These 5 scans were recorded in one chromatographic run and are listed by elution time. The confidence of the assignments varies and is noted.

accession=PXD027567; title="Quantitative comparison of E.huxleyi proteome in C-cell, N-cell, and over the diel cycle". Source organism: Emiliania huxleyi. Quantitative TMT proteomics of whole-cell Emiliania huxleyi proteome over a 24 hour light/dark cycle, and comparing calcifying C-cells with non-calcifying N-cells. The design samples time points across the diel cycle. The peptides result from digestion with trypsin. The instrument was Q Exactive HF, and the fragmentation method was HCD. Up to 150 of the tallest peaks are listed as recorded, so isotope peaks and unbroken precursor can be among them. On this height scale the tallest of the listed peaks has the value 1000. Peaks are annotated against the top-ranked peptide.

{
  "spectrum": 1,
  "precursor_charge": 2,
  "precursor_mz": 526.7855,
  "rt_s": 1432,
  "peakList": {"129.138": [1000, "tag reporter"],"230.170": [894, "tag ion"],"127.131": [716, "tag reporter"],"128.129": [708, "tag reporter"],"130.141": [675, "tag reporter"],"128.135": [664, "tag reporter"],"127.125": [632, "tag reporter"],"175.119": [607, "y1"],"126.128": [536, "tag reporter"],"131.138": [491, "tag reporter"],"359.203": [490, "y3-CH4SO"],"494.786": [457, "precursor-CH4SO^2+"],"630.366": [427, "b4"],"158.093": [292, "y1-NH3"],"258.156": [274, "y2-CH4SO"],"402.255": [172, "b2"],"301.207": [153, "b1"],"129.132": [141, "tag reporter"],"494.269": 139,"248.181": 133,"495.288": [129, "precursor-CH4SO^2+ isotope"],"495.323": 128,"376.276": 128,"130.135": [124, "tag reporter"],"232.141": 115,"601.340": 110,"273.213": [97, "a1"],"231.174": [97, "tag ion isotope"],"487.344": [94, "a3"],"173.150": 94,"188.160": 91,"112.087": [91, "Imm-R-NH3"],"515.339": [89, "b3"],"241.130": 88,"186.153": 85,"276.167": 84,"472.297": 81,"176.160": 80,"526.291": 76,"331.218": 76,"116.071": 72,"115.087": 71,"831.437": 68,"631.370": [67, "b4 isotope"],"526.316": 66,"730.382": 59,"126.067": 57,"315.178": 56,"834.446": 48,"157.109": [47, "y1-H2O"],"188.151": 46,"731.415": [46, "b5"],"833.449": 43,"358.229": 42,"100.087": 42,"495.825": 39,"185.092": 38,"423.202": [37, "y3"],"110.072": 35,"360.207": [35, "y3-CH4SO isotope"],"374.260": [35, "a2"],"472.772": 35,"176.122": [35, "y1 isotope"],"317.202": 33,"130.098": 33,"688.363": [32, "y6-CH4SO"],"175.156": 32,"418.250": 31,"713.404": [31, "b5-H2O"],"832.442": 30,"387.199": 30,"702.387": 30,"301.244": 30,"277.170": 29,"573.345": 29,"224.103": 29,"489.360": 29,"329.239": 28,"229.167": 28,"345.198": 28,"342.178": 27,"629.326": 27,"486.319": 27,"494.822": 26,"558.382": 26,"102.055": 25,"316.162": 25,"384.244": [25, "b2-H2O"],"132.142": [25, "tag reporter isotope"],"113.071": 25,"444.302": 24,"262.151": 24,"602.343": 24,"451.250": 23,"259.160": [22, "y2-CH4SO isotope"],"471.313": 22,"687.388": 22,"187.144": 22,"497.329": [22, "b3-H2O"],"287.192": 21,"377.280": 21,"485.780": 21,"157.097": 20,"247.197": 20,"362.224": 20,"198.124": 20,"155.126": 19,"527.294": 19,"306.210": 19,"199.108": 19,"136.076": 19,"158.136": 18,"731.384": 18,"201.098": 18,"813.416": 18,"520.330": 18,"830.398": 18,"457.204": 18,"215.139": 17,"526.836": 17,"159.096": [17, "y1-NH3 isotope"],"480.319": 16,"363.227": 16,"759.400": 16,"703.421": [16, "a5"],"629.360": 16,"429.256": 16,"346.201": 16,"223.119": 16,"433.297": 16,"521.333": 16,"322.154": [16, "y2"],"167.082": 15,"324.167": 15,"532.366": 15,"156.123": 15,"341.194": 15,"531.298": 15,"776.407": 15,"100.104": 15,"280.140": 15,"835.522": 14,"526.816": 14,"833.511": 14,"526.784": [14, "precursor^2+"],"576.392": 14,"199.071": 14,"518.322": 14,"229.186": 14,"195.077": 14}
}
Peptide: (tmt)-ATIDTM(ox)R, moderate, 80%

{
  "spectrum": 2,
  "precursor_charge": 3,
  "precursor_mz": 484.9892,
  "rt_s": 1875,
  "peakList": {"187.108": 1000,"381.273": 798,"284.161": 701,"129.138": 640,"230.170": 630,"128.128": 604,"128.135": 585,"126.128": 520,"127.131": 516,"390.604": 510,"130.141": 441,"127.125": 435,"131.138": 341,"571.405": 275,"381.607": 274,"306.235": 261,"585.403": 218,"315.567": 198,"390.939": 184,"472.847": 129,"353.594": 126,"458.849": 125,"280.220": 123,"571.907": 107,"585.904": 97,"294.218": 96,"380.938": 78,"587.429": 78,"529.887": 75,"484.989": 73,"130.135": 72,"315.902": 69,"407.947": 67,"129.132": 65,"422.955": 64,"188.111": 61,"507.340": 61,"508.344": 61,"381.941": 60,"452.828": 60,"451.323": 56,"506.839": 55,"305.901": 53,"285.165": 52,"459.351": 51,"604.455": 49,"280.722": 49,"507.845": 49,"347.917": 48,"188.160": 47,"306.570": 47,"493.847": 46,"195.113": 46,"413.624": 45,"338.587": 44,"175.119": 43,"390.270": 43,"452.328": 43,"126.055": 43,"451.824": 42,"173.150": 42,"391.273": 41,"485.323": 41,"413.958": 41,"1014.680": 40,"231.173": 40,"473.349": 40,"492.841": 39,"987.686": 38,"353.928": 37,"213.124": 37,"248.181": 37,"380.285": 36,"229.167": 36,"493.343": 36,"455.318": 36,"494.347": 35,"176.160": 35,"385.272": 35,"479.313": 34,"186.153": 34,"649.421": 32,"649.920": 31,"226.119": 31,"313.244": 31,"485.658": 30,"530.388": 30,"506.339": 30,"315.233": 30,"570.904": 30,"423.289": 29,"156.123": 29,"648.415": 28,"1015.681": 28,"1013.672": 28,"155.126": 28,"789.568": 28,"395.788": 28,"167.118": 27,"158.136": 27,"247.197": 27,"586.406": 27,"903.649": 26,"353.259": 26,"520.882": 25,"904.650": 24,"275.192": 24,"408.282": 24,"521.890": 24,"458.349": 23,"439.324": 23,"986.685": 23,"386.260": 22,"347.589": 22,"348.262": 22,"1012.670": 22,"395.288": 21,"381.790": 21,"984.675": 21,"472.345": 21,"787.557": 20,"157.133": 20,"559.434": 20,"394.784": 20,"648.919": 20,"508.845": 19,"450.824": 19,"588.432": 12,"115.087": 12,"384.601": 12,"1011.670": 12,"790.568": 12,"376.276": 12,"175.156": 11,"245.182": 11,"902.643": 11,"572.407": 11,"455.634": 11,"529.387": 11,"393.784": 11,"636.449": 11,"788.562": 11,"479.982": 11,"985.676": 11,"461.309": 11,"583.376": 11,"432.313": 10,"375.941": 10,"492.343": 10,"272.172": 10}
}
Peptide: no peptide assigned

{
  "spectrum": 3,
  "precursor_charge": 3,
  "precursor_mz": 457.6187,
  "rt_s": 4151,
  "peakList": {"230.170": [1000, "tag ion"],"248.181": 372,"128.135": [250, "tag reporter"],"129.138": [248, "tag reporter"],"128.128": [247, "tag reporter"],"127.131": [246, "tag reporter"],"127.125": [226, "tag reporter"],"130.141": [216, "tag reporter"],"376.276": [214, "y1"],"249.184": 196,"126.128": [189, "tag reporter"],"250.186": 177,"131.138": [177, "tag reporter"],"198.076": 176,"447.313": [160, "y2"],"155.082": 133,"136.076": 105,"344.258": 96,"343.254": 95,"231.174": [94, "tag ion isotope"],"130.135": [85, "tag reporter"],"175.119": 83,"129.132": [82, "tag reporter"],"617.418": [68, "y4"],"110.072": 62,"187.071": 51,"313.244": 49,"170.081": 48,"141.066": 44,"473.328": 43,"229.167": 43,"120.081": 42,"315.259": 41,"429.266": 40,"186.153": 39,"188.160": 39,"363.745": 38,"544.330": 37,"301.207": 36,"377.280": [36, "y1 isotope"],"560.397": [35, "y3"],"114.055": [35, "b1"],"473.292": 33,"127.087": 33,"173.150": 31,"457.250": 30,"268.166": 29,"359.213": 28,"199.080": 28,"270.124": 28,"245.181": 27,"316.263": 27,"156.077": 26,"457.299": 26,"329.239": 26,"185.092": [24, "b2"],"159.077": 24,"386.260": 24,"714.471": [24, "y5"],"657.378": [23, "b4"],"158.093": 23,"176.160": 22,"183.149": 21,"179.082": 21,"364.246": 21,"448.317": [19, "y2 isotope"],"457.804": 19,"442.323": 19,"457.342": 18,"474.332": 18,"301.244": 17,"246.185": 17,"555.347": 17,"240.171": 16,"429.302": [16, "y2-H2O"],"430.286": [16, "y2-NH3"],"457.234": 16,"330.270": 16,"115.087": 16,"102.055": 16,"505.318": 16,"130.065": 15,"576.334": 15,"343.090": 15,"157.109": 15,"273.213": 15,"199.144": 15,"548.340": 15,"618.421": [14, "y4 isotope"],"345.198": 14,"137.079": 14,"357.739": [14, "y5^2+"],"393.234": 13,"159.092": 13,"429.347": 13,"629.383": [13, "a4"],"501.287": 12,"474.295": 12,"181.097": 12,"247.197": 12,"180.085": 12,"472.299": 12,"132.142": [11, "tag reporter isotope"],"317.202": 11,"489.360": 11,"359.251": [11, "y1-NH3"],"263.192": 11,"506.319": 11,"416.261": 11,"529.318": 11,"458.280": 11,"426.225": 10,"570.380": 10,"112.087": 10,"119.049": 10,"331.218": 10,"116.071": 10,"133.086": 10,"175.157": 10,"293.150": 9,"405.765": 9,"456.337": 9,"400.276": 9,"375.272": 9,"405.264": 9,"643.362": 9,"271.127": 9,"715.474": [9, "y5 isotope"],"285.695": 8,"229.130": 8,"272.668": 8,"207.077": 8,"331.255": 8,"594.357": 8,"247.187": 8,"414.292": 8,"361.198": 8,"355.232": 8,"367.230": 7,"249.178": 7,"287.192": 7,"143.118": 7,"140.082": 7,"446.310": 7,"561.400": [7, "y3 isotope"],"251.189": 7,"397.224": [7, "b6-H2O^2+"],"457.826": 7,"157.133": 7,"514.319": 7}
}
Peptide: (ac)-AADK(tmt)PGLAK(tmt), strong, 90%

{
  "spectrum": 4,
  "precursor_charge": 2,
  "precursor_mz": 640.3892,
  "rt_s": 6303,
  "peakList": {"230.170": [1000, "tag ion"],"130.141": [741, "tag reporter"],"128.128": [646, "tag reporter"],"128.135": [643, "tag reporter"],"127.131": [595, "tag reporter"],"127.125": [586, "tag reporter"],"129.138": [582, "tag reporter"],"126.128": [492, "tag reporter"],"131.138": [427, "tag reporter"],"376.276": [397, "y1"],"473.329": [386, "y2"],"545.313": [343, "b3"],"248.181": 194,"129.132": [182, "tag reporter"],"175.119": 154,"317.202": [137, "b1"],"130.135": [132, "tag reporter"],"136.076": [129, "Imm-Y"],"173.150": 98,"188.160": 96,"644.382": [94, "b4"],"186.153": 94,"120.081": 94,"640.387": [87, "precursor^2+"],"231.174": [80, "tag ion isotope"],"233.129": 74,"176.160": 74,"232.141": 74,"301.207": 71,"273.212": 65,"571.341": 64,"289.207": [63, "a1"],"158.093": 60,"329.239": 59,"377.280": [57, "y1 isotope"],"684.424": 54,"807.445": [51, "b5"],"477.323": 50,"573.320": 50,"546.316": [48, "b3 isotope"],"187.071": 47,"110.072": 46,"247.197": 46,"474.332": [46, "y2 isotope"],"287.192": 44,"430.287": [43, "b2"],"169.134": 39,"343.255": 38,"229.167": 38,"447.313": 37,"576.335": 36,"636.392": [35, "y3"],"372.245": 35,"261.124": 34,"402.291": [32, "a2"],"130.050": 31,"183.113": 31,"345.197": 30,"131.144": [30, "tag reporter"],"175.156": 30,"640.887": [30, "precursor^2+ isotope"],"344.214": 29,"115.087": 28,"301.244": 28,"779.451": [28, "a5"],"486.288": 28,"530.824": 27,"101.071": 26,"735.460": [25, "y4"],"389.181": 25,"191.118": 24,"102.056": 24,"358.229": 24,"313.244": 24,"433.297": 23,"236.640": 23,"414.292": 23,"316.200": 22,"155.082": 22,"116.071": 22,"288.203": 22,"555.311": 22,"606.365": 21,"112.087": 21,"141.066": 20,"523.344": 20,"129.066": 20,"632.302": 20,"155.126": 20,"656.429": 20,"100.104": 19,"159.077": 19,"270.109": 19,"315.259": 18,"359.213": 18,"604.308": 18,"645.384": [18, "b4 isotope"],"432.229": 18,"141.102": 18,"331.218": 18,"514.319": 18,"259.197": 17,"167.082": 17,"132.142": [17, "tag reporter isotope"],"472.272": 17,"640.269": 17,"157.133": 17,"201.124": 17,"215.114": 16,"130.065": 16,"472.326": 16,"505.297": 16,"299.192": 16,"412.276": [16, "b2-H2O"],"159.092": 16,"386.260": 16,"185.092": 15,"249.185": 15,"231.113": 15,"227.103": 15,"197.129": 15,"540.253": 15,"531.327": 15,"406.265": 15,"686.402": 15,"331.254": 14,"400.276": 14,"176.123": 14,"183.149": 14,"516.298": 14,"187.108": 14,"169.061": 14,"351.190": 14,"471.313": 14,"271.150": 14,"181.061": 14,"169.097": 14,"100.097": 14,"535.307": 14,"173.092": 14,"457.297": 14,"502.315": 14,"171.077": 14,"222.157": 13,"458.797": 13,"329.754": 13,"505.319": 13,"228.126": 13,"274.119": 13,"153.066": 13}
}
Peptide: (tmt)-SLDVYPK(tmt), strong, 85%

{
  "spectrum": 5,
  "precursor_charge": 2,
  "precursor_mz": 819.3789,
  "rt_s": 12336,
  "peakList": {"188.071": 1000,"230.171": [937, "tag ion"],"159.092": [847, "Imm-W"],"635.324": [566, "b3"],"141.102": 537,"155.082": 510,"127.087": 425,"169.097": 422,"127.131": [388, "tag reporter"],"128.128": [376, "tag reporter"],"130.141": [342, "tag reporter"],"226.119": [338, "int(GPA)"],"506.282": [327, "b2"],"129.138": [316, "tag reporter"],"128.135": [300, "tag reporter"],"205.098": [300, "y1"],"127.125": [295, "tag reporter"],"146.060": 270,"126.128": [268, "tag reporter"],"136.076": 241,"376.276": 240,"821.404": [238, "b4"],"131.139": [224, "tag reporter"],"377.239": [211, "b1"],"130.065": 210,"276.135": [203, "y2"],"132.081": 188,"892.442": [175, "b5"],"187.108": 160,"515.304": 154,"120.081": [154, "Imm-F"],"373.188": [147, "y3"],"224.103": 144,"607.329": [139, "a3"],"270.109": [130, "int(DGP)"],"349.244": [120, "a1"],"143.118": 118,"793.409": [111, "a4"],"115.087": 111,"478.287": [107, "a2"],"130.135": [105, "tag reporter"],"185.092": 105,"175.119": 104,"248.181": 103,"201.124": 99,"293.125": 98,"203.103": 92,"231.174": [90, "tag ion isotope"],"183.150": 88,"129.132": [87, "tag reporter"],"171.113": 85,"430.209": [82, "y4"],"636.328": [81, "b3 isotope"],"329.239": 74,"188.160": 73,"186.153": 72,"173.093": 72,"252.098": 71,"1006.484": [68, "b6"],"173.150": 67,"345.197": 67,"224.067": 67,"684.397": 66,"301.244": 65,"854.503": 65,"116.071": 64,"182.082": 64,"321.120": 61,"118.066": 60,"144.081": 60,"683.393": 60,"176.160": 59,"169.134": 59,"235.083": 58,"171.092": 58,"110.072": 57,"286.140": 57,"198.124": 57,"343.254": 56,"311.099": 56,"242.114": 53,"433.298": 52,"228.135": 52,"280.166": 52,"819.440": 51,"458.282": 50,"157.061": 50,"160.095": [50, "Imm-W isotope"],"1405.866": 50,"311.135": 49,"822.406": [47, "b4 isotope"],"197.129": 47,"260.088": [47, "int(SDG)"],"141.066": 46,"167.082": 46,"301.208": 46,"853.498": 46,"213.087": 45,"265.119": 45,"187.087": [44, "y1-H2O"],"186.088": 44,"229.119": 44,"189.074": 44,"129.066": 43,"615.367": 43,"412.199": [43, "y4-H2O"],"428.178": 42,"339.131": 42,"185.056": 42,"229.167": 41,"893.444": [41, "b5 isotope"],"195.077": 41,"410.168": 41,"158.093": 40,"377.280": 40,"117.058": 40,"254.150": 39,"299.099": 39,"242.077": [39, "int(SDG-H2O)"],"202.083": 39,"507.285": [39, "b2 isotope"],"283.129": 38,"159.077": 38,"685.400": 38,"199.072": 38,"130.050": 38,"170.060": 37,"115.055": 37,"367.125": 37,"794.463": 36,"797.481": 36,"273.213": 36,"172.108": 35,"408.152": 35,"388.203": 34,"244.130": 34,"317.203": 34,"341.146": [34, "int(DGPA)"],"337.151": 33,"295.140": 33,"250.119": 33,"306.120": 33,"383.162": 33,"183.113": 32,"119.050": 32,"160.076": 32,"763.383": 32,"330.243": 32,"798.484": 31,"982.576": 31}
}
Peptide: (tmt)-FEEWANSDGPAW, very strong, 99%